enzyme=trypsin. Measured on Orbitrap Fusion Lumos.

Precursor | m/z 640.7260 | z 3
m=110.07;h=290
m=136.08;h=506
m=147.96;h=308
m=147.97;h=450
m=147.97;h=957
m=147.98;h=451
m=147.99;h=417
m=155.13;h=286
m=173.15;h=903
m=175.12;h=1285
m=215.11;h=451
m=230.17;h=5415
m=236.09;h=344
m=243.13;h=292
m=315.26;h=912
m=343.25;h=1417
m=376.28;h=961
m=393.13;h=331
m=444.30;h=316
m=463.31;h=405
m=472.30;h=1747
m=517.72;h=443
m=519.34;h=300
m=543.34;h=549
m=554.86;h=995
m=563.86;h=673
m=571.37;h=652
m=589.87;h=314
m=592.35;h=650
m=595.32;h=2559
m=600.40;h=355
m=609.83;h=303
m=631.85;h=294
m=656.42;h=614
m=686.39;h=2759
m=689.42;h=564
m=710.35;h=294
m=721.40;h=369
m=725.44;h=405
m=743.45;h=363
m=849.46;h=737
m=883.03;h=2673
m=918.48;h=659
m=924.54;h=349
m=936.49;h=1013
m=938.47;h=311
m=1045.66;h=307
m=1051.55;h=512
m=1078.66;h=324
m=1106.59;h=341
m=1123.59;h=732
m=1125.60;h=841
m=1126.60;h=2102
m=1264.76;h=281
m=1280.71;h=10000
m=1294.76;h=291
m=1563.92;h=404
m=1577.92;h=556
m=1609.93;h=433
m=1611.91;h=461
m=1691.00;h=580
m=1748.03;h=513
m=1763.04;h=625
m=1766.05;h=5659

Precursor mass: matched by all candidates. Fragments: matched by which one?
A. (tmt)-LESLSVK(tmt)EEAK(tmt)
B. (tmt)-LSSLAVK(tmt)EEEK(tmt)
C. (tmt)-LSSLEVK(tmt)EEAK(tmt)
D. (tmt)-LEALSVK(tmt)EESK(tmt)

D; (tmt)-LEALSVK(tmt)EESK(tmt). Matched b and y ions by option: 4 for A, 3 for B, 3 for C and 14 for D.

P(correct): 0.99
Peak labels: 230.17 -> cleaved tag | 315.26 -> a1 | 343.25 -> b1 | 376.28 -> y1 | 444.30 -> a2 | 463.31 -> y2 | 472.30 -> b2 | 543.34 -> b3 | 592.35 -> y3 | 600.40 -> b7²⁺ | 656.42 -> b4 | 689.42 -> y8²⁺ | 721.40 -> y4 | 725.44 -> b5-H2O | 743.45 -> b5 | 1078.66 -> y5 | 1264.76 -> y7 | 1577.92 -> y10